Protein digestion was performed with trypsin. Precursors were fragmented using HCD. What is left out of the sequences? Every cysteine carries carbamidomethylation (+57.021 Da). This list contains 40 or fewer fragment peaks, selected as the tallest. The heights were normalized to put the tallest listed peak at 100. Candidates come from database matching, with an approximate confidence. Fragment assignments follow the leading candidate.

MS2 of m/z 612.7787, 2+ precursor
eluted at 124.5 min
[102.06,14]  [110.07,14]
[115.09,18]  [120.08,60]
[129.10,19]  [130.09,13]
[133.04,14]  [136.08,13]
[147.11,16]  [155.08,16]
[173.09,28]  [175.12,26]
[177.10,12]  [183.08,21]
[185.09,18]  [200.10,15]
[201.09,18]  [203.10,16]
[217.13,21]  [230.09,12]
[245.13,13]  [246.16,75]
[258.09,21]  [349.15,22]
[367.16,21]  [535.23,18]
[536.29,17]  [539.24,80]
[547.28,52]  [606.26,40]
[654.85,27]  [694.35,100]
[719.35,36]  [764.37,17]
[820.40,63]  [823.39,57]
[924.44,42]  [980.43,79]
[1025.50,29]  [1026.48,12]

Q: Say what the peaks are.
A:
m/z 175.12: y1
m/z 246.16: y2
m/z 535.23: y4
m/z 606.26: y5
m/z 719.35: y6
m/z 820.40: y7
m/z 980.43: y8
m/z 539.24: y9²⁺
m/z 245.13: b2
m/z 217.13: a2
m/z 173.09: internal-EA-CO
m/z 183.08: internal-EA-H2O
m/z 201.09: internal-EA
m/z 230.09: internal-PC-CO
m/z 258.09: internal-PC
m/z 102.06: imm. E
m/z 120.08: imm. F
m/z 133.04: imm. C(cam)

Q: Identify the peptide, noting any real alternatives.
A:
1) FPCTLACEAR (99%)

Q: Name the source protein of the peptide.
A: Laminin subunit alpha-3 (LAMA3, Q16787), residues 902 to 911.

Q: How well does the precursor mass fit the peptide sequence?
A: By calculation the m/z is 612.7786, which means an error of +0.1 ppm.

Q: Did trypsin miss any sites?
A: Zero missed sites.